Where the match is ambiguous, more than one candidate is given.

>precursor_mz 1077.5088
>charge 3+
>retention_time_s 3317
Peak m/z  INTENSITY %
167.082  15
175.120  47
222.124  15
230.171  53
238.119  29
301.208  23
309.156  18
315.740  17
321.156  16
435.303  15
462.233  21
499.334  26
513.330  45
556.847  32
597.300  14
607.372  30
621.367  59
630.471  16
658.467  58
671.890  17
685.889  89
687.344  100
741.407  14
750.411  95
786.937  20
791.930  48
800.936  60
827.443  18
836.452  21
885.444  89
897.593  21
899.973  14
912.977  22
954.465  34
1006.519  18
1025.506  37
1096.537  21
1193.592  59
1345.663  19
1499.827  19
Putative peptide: (+229.16)-AK(+229.16)PAAQSEEETATS(+79.97)PAAS(+79.97)PTPQSAER, 85%; (+229.16)-AK(+229.16)PAAQSEEETAT(+79.97)SPAAS(+79.97)PTPQSAER, 10%
These differ only in where the modification sits.
Calculated mass: 3229.4947 Da
Share of listed intensity explained: 79%
Backbone bonds with an ion: 14 of 25
Protein match: Eukaryotic translation initiation factor 3 subunit B (Eif3b, Q8JZQ9)
Organism: Mus musculus
Stretches of unproven order: P3-A5, T13-S18, P19-T20, P21-Q22, S23-E25
Assignments, taking the likeliest candidate:
175.120: y1 +R
462.233: y4 +SAE
687.344: y6 +PQ
885.444: y8 +PT
301.208: b1 +(+229.16)-A
658.467: b2 +K(+229.16)
897.593: b5 +PAA
513.330: b6++ +Q
556.847: b7++ +S
621.367: b8++ +E
685.889: b9++ +E
1499.827: b10 +E
750.411: b10++
800.936: b11++ +T
836.452: b12++ +A
954.465: y9-H3PO4
1025.506: y10-H3PO4
1096.537: y11-H3PO4
1193.592: y12-H3PO4
597.300: y12-H3PO4++
741.407: b10-H2O++
791.930: b11-H2O++
827.443: b12-H2O++
630.471: a2
230.171: whole tag

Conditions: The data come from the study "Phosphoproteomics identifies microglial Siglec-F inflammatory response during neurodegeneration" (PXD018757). The sample derives from Mus musculus. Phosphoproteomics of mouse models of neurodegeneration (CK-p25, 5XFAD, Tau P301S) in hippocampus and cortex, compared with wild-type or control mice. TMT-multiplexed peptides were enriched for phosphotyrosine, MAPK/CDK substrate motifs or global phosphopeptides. The sample: method: TMT labelled, phosphopeptide enrichment, LC-MS/MS. Digestion enzyme: trypsin. Dissociation method: HCD.